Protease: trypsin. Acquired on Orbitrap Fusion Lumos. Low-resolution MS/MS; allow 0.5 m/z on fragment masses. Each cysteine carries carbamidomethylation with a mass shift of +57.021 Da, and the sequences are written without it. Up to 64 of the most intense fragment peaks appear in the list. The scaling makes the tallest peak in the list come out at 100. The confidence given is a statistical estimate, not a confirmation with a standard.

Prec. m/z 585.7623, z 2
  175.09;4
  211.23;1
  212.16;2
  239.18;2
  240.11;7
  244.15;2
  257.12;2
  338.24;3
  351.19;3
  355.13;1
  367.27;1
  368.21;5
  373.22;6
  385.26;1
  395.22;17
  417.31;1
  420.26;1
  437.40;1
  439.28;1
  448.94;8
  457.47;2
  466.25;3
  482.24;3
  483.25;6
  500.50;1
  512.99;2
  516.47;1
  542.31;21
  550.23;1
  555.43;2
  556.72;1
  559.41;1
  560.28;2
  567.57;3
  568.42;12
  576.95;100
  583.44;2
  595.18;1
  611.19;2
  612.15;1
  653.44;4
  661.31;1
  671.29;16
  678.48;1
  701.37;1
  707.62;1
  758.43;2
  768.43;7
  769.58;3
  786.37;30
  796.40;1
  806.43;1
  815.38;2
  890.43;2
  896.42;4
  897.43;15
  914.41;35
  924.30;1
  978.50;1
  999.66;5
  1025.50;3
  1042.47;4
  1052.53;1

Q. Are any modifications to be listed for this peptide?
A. No, none to report.

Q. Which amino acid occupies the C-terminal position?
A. R, arginine.

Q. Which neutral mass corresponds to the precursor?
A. M = (m/z − 1.00728) × 2 = 1169.510 Da.

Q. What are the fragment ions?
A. y1 (175.09), b2-H2O (239.18), b2-NH3 (240.11), b2 (257.12), y2 (338.24), b3-NH3 (368.21), y3 (395.22), b4-H2O (482.24), b4-NH3 (483.25), y4 (542.31), prec-H2O(2+) (576.95), b5-H2O (611.19), y5-H2O (653.44), y5 (671.29), b6-H2O (758.43), y6-H2O (768.43), y6-H2O 13C (769.58), y6 (786.37), y7-H2O (896.42), y7-NH3 (897.43), y7 (914.41), y8-NH3 (1025.50), y8 (1042.47)

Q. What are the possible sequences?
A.
1. QQQDEFGYR	confident, 99%

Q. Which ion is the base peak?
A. The peak at m/z 576.95 comes from prec-H2O(2+), that is, the whole peptide after loss of water.

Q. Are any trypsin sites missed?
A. None were missed.

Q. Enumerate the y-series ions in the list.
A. y1, y2, y3, y4, y5, y6, y7 and y8.